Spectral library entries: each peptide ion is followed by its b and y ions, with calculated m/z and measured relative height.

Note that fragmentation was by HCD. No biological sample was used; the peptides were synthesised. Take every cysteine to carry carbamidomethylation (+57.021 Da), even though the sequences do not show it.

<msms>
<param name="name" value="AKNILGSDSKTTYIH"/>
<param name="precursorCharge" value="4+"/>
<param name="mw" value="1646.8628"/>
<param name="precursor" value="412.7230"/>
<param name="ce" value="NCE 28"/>
<mz_values>156.077 200.139 214.137 267.140 269.161 270.679 314.182 317.663 351.173 381.711 407.875 425.227 427.266 432.224 482.740 526.256 533.272 540.350 554.767 611.309 634.320 762.414 849.446 964.473</mz_values>
<intensity_values>100.0 51.1 0.8 0.4 12.2 1.1 16.2 0.4 2.3 3.6 1.0 19.6 65.4 5.2 14.1 11.8 6.8 2.2 92.1 3.0 13.7 3.2 2.7 1.3</intensity_values>
<annotation>"y1" "b2" "b4++" "y4++" "y2" "b5++" "b3" "y5++" "y9+++" "y6++" "y11+++" "y7++" "b4" "y3" "y8++" "y9++" "y4" "b5" "y10++" "y11++" "y5" "y6" "y7" "y8"</annotation>
</msms>

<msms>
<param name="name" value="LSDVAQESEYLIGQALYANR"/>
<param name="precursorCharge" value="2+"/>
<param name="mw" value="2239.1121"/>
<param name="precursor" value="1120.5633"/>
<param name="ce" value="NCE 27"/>
<mz_values>175.119 289.162 316.150 360.199 415.219 486.256 523.262 614.314 636.346 707.383 743.357 830.389 835.442 877.939 892.464 913.458 959.432 1005.548 1118.632 1122.495 1235.579 1281.695 1348.663 1410.738 1497.770 1533.743 1626.812 1754.871 1825.908</mz_values>
<intensity_values>5.3 10.4 13.0 22.6 7.0 9.5 27.3 6.7 15.0 19.3 11.1 4.2 11.4 2.8 100.0 2.4 8.0 45.5 27.4 17.5 13.1 25.2 7.2 13.2 32.2 2.4 19.1 10.5 5.6</intensity_values>
<annotation>"y1" "y2" "b3" "y3" "b4" "b5" "y4" "b6" "y5" "y6" "b7" "b8" "y7" "y15++" "y8" "y16++" "b9" "y9" "y10" "b10" "b11" "y11" "b12" "y12" "y13" "b14" "y14" "y15" "y16"</annotation>
</msms>

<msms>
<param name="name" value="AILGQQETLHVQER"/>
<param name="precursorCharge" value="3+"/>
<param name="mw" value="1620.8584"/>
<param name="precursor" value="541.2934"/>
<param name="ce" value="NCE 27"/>
<mz_values>175.119 185.128 298.213 304.162 334.677 355.234 391.219 432.220 441.743 483.293 506.265 531.289 546.296 570.294 634.323 662.834 668.347 719.376 740.394 775.918 781.432 882.479 1011.522 1139.580</mz_values>
<intensity_values>2.2 29.8 4.3 1.2 1.5 0.8 0.6 5.2 1.9 0.3 3.7 5.1 0.1 9.4 6.6 79.9 9.0 100.0 0.1 0.7 3.0 4.1 3.3 2.0</intensity_values>
<annotation>"y1" "b2" "b3" "y2" "y5++" "b4" "y6++" "y3" "y7++" "b5" "y8++" "y4" "b10++" "y9++" "y10++" "y11++" "y5" "y12++" "b7" "y13++" "y6" "y7" "y8" "y9"</annotation>
</msms>

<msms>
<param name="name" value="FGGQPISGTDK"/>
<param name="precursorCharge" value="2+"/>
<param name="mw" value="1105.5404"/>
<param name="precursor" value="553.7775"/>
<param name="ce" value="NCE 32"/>
<mz_values>147.113 205.097 262.119 310.666 359.193 363.187 390.177 420.209 487.230 507.241 600.314 620.325 717.378 845.436 902.458 959.479</mz_values>
<intensity_values>1.8 25.9 7.9 0.3 7.5 2.6 12.6 7.4 0.8 24.1 0.8 5.9 100.0 1.0 9.2 17.8</intensity_values>
<annotation>"y1" "b2" "b3" "y6++" "y7++" "y3" "b4" "y4" "b5" "y5" "b6" "y6" "y7" "y8" "y9" "y10"</annotation>
</msms>

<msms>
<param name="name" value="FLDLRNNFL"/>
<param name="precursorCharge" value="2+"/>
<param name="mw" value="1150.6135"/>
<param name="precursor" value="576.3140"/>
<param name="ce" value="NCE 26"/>
<mz_values>132.102 261.160 279.170 376.187 437.233 510.767 645.372 663.357 759.415 776.441 873.458 891.468 1004.552 1020.526</mz_values>
<intensity_values>53.6 24.7 8.6 11.6 11.2 17.0 6.1 8.4 3.9 18.3 36.8 100.0 14.8 13.6</intensity_values>
<annotation>"y1" "b2" "y2" "b3" "b7++" "b8++" "b5" "y5" "b6" "y6" "b7" "y7" "y8" "b8"</annotation>
</msms>

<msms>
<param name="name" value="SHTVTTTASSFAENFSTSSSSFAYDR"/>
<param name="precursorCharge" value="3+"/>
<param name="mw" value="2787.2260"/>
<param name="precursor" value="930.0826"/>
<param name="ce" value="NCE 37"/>
<mz_values>175.119 225.098 290.146 326.146 425.214 453.209 524.246 671.315 728.357 758.347 799.394 845.379 886.427 932.411 973.458 1019.443 1120.491 1207.523 1354.591 1468.634</mz_values>
<intensity_values>98.5 69.7 11.2 47.5 17.9 19.6 27.3 20.0 14.0 24.2 16.2 48.8 12.6 44.9 14.0 58.7 54.7 100.0 18.2 14.3</intensity_values>
<annotation>"y1" "b2" "y2" "b3" "b4" "y3" "y4" "y5" "b7" "y6" "b8" "y7" "b9" "y8" "b10" "y9" "y10" "y11" "y12" "y13"</annotation>
</msms>

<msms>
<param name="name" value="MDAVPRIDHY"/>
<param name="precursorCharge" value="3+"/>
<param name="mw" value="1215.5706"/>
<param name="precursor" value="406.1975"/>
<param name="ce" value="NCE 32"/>
<mz_values>182.081 247.075 318.112 319.140 400.706 434.167 450.240 485.759 543.272 547.251 703.352 800.405 898.445 899.473</mz_values>
<intensity_values>22.4 10.2 3.4 13.5 32.8 3.5 9.3 11.6 14.9 3.3 3.2 100.0 1.8 8.1</intensity_values>
<annotation>"y1" "b2" "b3" "y2" "y6++" "y3" "y7++" "y8++" "y9++" "y4" "y5" "y6" "b8" "y7"</annotation>
</msms>